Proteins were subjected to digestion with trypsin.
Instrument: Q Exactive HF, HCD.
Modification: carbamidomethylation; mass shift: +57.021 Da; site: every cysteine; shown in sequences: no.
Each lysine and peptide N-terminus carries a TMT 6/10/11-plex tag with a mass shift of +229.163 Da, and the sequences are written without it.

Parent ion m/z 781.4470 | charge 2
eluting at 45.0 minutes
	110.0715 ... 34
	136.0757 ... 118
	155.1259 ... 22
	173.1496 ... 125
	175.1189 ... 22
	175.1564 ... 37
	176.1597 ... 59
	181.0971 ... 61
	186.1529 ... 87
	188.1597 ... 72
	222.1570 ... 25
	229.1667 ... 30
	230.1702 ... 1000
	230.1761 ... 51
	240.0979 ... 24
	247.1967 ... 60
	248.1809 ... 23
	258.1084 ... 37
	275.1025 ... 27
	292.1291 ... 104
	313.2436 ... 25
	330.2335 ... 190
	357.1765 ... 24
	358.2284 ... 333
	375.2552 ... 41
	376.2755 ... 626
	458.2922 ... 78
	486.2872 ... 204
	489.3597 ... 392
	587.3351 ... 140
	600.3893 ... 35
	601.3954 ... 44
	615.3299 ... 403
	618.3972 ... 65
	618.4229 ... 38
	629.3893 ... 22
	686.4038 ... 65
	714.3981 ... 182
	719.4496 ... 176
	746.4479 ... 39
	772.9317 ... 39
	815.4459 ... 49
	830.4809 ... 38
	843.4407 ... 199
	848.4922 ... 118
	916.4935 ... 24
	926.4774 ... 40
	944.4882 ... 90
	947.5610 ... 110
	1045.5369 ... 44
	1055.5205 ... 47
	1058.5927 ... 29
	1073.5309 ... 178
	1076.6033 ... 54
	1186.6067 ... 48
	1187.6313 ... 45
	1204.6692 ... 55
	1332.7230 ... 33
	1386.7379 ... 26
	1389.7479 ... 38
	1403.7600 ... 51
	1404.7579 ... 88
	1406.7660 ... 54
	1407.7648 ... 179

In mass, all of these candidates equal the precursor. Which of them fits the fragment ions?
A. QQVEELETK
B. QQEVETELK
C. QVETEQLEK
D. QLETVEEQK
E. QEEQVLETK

QQEVETELK, listed as B.

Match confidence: 0.99
Fragment matches:
230.1702 → intact tag
240.0979 → internal-QE-18
258.1084 → internal-QE
330.2335 → a(1)
357.1765 → internal-QEV
358.2284 → b(1)
376.2755 → y(1)
458.2922 → a(2)
486.2872 → b(2)
489.3597 → y(2)
587.3351 → a(3)
600.3893 → y(3)-18
615.3299 → b(3)
618.3972 → y(3)
686.4038 → a(4)
714.3981 → b(4)
719.4496 → y(4)
772.9317 → precursor-17^2
815.4459 → a(5)
830.4809 → y(5)-18
843.4407 → b(5)
848.4922 → y(5)
916.4935 → a(6)
926.4774 → b(6)-18
944.4882 → b(6)
947.5610 → y(6)
1045.5369 → a(7)
1055.5205 → b(7)-18
1058.5927 → y(7)-18
1073.5309 → b(7)
1076.6033 → y(7)
1186.6067 → b(8)
1187.6313 → y(8)-17
1204.6692 → y(8)